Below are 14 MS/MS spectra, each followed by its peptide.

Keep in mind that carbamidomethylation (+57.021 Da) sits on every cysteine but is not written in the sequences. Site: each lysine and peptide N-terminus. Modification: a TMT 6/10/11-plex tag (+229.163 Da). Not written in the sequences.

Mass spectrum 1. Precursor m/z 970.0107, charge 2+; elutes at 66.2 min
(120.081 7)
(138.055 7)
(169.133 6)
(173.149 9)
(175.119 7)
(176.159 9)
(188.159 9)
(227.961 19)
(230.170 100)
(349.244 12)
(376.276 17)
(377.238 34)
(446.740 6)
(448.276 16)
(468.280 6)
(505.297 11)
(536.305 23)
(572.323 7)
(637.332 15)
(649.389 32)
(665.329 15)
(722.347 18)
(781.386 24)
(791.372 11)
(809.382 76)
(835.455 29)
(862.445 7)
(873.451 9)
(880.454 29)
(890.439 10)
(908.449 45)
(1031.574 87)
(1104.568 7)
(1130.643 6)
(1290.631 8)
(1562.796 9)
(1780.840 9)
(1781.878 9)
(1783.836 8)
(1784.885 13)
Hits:
  FAGCGSVPVGELCK	0.99
Backbone bonds with an ion: 11 of 13
What each peak is:
Imm-F 120.081
whole tag 230.170
a1 349.244
y1 376.276
b1 377.238
b2 448.276
b3 505.297
y2 536.305
a4 637.332
y3 649.389
b4 665.329
b5 722.347
a6 781.386
b6-H2O 791.372
b6 809.382
y5 835.455
a7 880.454
b7-H2O 890.439
b7 908.449
y7 1031.574
b9 1104.568
y8 1130.643
b11 1290.631
y13 1562.796

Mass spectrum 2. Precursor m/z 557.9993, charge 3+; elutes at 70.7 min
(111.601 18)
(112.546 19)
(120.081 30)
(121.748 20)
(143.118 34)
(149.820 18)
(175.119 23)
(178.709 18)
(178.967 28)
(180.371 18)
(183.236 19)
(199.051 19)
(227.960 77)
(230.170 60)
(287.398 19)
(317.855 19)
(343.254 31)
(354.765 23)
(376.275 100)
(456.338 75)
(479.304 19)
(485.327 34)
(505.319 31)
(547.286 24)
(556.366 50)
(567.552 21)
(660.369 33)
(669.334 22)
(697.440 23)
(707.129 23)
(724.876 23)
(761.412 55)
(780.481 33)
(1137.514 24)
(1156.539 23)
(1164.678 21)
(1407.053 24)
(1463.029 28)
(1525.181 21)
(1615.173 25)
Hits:
  ILPSGTLTISPTSR	0.99
Backbone bonds with an ion: 7 of 13
What each peak is:
y1 175.119
whole tag 230.170
b1 343.254
b2 456.338
y5 547.286
y6 660.369
b5 697.440
y7 761.412
b6-H2O 780.481

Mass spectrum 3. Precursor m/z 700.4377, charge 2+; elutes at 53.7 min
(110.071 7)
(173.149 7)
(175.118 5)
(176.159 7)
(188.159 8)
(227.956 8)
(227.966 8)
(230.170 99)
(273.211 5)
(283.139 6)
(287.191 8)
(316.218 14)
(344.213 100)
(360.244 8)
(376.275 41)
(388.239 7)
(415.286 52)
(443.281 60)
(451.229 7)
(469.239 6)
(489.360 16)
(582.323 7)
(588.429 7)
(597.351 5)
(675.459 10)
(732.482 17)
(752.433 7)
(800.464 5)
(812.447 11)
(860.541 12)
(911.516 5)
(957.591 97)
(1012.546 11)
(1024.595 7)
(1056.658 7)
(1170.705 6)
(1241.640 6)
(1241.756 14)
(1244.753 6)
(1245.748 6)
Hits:
  NVPGAGSVIK	0.99
Backbone bonds with an ion: 9 of 9
From protein: MICOS complex subunit Mic60 (Mitofilin, P91928)
What each peak is:
whole tag 230.170
int. PGAG 283.139
a1 316.218
b1 344.213
y1 376.275
a2 415.286
b2 443.281
int. PGAGSV 469.239
y2 489.360
y3 588.429
b4 597.351
y4 675.459
y5 732.482
b7 812.447
y7 860.541
b8 911.516
y8 957.591
b9 1024.595
y9 1056.658

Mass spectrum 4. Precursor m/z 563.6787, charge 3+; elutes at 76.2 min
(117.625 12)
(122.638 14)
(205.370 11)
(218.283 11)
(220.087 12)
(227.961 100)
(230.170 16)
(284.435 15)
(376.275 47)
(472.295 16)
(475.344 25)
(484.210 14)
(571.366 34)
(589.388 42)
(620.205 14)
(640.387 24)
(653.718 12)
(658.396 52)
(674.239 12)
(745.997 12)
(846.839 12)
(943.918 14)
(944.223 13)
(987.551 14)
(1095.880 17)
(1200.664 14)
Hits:
  LEVSISELNVK	0.99
Backbone bonds with an ion: 7 of 10
From protein: Paramyosin, long form (Prm, P35415)
What each peak is:
whole tag 230.170
y1 376.275
b2 472.295
y2 475.344
b3 571.366
y3 589.388
b4-H2O 640.387
b4 658.396
b7 987.551

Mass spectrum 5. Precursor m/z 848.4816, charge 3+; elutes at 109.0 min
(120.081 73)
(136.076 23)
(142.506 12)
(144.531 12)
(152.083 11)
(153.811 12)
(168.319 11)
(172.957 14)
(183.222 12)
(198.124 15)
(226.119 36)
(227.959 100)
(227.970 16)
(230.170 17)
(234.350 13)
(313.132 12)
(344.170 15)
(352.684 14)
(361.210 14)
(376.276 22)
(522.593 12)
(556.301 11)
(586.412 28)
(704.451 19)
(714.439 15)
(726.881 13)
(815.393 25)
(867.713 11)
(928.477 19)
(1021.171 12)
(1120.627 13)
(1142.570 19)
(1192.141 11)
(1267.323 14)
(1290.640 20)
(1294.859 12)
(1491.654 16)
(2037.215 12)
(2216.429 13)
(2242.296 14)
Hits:
  MPNDQLVDFLPQLVQSLK	0.90
Backbone bonds with an ion: 6 of 17
From protein: Phosphoinositide 3-kinase (Pi3K68D, Q9VTN5)
What each peak is:
Imm-F 120.081
whole tag 230.170
b1 361.210
y1 376.276
y4 704.451
b5 815.393
b6 928.477
b8 1142.570

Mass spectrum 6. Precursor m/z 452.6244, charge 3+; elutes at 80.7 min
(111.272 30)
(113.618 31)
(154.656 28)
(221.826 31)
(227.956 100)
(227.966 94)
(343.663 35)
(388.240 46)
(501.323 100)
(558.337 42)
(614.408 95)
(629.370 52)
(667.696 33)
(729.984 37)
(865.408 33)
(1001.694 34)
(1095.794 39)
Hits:
  GTLLIAALQAR	0.99
Backbone bonds with an ion: 5 of 10
From protein: Dolichyl-diphosphooligosaccharide--protein glycosyltransferase 48 kDa subunit (Ost48, Q24319)
What each peak is:
b2 388.240
b3 501.323
y5 558.337
b4 614.408
y6 629.370

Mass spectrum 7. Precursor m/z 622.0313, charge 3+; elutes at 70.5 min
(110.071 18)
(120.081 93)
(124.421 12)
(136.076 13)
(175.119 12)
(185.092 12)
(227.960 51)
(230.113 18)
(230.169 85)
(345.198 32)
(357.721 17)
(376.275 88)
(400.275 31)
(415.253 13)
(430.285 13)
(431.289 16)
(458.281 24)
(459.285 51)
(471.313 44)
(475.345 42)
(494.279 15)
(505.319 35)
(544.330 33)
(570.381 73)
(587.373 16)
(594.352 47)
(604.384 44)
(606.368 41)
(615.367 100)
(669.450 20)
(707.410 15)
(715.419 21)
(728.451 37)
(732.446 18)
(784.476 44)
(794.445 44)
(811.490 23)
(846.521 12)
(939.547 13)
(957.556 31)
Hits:
  ISNALTQLSTTEK	0.99
Backbone bonds with an ion: 10 of 12
From protein: Sorting nexin 6, isoform B (Snx6, M9NDI3)
What each peak is:
whole tag 230.169
y1 376.275
b2 430.285
y2 505.319
b3 544.330
a4 587.373
y3 606.368
b4 615.367
y4 707.410
b5 728.451
y5 794.445
b6-H2O 811.490
b7-H2O 939.547
b7 957.556

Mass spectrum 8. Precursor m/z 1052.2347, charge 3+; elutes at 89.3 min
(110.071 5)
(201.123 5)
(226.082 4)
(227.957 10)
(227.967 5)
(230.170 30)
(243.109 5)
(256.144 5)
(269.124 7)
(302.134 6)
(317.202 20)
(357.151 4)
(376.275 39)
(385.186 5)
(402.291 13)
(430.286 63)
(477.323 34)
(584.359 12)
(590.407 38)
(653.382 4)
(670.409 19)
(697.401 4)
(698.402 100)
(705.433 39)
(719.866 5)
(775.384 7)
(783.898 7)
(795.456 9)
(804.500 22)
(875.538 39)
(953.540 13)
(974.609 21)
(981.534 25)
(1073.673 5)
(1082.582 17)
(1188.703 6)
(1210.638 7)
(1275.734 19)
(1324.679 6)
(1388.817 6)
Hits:
  SLPGNPWTQNNQEAISDVVAVDLTK	0.99
Backbone bonds with an ion: 20 of 24
From protein: Serpin, putative (nec, Q9U5W7)
What each peak is:
int. IS 201.123
whole tag 230.170
int. QN 243.109
int. PGN 269.124
int. SDV 302.134
b1 317.202
int. QNN 357.151
y1 376.275
int. PWT 385.186
a2 402.291
b2 430.286
y2 477.323
b4 584.359
y3 590.407
a5 670.409
b5 698.402
y4 705.433
b6 795.456
y5 804.500
y6 875.538
a7 953.540
y7 974.609
b7 981.534
y8 1073.673
b8 1082.582
y9 1188.703
b9 1210.638
y10 1275.734
b10 1324.679
y11 1388.817

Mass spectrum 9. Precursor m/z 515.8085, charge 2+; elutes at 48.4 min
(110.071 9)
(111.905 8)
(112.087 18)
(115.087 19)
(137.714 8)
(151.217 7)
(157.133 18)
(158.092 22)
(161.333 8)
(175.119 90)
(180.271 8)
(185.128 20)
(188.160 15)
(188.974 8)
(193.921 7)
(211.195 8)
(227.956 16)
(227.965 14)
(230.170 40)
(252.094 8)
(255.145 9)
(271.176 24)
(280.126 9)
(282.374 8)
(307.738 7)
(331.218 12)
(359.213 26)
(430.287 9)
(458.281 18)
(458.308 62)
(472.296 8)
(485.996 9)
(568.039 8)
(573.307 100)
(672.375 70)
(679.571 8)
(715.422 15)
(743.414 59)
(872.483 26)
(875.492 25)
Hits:
  EVDVALR	0.95
Backbone bonds with an ion: 6 of 6
What each peak is:
Imm-R-NH3 112.087
int. AL-CO 157.133
y1-NH3 158.092
y1 175.119
int. AL 185.128
whole tag 230.170
y2-NH3 271.176
a1 331.218
b1 359.213
a2 430.287
b2 458.281
y4 458.308
b3 573.307
b4 672.375
a5 715.422
b5 743.414

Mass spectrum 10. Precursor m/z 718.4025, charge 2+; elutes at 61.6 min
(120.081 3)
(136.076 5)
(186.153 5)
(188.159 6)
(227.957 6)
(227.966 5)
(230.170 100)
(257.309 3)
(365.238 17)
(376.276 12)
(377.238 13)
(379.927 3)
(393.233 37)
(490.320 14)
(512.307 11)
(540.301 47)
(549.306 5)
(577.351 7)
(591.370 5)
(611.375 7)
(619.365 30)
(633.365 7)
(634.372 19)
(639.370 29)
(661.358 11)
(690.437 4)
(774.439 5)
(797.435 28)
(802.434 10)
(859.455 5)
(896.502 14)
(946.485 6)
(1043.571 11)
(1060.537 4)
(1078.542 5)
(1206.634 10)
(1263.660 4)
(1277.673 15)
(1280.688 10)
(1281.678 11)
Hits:
  YFVYGSNK	0.99
Backbone bonds with an ion: 7 of 7
From protein: LD23292p (Mcr, Q9VLT3)
What each peak is:
Imm-F 120.081
Imm-Y 136.076
whole tag 230.170
a1 365.238
y1 376.276
b1 393.233
y2 490.320
a2 512.307
b2 540.301
y3 577.351
a3 611.375
y4 634.372
b3 639.370
a4 774.439
y5 797.435
b4 802.434
b5 859.455
y6 896.502
b6 946.485
y7 1043.571
b7 1060.537

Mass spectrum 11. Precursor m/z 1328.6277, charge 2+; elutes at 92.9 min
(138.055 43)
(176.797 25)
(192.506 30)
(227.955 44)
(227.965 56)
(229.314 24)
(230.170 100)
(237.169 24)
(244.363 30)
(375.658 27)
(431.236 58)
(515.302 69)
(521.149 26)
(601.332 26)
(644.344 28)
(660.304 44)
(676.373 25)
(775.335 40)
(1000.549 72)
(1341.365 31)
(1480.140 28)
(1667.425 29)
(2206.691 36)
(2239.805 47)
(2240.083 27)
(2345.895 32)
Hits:
  IGDESVGLWNFVYGDDNDQGAR	0.90
Backbone bonds with an ion: 6 of 21
What each peak is:
whole tag 230.170
y4 431.236
b3 515.302
b4 644.344
y6 660.304
y7 775.335
b8 1000.549

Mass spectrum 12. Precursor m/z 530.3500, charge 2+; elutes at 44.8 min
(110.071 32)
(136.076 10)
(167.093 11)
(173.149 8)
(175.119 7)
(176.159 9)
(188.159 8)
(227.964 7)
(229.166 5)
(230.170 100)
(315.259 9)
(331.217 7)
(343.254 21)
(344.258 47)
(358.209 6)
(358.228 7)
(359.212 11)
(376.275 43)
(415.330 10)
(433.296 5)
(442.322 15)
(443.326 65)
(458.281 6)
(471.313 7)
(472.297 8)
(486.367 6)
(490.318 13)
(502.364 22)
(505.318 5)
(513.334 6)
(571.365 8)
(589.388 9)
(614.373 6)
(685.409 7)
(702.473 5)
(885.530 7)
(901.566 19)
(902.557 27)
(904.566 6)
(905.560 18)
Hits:
  IAGVGGK	0.95
Backbone bonds with an ion: 5 of 6
What each peak is:
whole tag 230.170
a1 315.259
b1 343.254
y1 376.275
y2 433.296
b3 471.313
y3 490.318
y4 589.388

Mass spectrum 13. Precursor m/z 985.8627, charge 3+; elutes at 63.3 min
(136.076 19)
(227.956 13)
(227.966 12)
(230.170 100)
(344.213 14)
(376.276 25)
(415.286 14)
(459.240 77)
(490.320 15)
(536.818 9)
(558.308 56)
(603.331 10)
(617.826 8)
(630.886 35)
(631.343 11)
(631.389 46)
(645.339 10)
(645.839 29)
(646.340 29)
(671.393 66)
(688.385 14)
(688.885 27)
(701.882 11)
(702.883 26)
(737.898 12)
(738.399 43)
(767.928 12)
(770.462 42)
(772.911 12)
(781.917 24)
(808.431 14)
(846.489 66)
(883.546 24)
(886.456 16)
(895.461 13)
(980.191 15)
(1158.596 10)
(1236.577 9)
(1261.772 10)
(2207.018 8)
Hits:
  NDVIVLCDTYSADGKPTASNK	0.99
Backbone bonds with an ion: 11 of 20
From protein: Glutamine synthetase 1, mitochondrial (Gs1, P20477)
What each peak is:
Imm-Y 136.076
whole tag 230.170
b1 344.213
y1 376.276
int. GK 415.286
b2 459.240
y2 490.320
b3 558.308
y8^2 630.886
y8^2 13C 631.389
b4 671.393
b5 770.462
y6 846.489
b6 883.546
parent-NH3^3 980.191
b8 1158.596

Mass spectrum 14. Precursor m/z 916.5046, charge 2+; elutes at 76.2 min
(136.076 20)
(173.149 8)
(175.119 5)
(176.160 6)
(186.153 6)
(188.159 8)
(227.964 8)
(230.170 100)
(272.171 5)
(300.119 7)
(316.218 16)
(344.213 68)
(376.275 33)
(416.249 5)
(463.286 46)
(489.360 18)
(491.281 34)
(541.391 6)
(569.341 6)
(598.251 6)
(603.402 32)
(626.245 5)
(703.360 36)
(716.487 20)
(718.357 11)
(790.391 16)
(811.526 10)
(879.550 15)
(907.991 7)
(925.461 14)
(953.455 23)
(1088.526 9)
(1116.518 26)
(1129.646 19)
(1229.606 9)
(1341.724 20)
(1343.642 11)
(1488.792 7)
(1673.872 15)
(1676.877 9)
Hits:
  NFPDSYYINLK	0.99
Backbone bonds with an ion: 9 of 10
What each peak is:
Imm-Y 136.076
whole tag 230.170
int. PDS 300.119
a1 316.218
b1 344.213
y1 376.275
a2 463.286
y2 489.360
b2 491.281
y3 603.402
int. PDSYY 626.245
b4 703.360
y4 716.487
b5 790.391
y5 879.550
parent-NH3^2 907.991
a6 925.461
b6 953.455
a7 1088.526
b7 1116.518
y7 1129.646
b8 1229.606
y9 1341.724
b9 1343.642
y10 1488.792

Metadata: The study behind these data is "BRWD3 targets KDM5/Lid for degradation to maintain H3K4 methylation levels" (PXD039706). Sample source (organism): Drosophila melanogaster. Recorded for this sample: material: embryos; time: 18-24 h after egg laying; extract: anti-HA immunoprecipitation; mixed conditions: BRWD3-HA IP and Oregon-R control IP, 3 replicates each. Protein digestion was performed with trypsin. Setup: Orbitrap Fusion, HCD.